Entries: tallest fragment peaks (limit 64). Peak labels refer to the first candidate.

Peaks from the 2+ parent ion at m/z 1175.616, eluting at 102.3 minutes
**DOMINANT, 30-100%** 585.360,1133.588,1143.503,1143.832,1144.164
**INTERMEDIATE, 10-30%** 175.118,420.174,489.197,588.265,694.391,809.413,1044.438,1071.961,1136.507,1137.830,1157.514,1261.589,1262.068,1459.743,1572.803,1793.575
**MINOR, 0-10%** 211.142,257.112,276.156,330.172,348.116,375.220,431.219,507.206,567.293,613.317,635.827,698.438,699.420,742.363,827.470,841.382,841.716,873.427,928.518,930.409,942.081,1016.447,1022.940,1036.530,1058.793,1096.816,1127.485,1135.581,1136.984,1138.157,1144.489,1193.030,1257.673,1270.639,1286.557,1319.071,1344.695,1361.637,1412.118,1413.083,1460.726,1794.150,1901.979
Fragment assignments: 276.156 is y2 +EK, 375.220 is y3 +V, 585.360 is y5 +PL, 698.438 is y6 +L, 827.470 is y7 +E, 928.518 is y8 +T, 1257.673 is y11 +ESL, 1344.695 is y12 +S, 1459.743 is y13 +D, 1572.803 is y14 +L, 1901.979 is y17 +SEL, 330.172 is b3-H2O, 431.219 is b4-H2O
Peptide: FSLTSELLDSESLTELPLVEK, probability 90%
Elemental formula: C105H172N22O38
Theoretical neutral mass: 2349.2203 Da
Intensity explained: 16%
Backbone bonds with an ion: 11 of 20
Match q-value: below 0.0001
From protein: AP-4 complex subunit epsilon-1 (AP4E1, Q9UPM8)
Residues: 846-866
Precursor neutral mass: 2349.217 Da

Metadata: Organism of origin: Homo sapiens. Sample details: strain: HEK293; material: cell lysate; extract: GFP-Trap affinity pull-down. Protein digestion was performed with trypsin. Setup: Q Exactive HF-X, HCD.